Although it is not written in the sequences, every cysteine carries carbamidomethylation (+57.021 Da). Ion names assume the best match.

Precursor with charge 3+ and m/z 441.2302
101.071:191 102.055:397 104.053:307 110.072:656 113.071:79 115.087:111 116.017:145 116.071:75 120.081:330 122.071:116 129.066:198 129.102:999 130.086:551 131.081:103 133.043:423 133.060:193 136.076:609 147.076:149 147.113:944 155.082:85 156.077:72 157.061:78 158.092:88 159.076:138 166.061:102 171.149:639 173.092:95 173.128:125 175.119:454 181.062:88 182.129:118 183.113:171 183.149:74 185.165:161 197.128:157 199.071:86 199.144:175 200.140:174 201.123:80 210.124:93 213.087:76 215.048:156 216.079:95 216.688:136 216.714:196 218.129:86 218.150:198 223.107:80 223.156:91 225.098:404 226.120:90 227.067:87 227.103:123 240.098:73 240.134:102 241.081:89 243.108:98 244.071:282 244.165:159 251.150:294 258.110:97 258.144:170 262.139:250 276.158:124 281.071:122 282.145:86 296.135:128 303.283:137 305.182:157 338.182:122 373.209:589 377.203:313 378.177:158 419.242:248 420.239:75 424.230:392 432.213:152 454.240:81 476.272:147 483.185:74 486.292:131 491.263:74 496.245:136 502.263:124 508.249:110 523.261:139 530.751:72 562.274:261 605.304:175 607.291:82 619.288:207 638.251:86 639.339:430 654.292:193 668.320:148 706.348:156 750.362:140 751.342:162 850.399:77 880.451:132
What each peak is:
* 129.102 = y1-H2O
* 147.113 = y1
* 110.072 = immonium H
* 171.149 = a2
* 373.209 = y3
* 130.086 = y1-NH3
* 102.055 = immonium E
* 562.274 = y9^2+
* 101.071 = immonium Q
* 199.144 = b2
* 258.144 = y2-H2O
* 432.213 = y7-NH3^2+
* 496.245 = y8-NH3^2+
* 880.451 = y7
* 486.292 = y4
* 276.158 = y2
* 508.249 = internal EQHL
Call: VVDQEQHLPEK
How sure: very high
Chemical formula: C57H92N16O20
Theoretical neutral mass: 1320.6674 Da
Bond coverage: 6 of 10
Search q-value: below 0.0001
Taxon: Homo sapiens
Order not fixed by the main ion series: D3-Q4, E5-H7

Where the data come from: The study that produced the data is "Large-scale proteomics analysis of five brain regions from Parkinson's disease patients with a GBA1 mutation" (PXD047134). The origin of the sample is Homo sapiens. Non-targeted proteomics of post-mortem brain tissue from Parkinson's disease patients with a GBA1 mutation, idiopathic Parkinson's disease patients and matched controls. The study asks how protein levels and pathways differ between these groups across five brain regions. Experimental condition: material: brain tissue; clinical group: control. The sample was digested using trypsin. The instrument was Q Exactive HF, and the fragmentation method was HCD.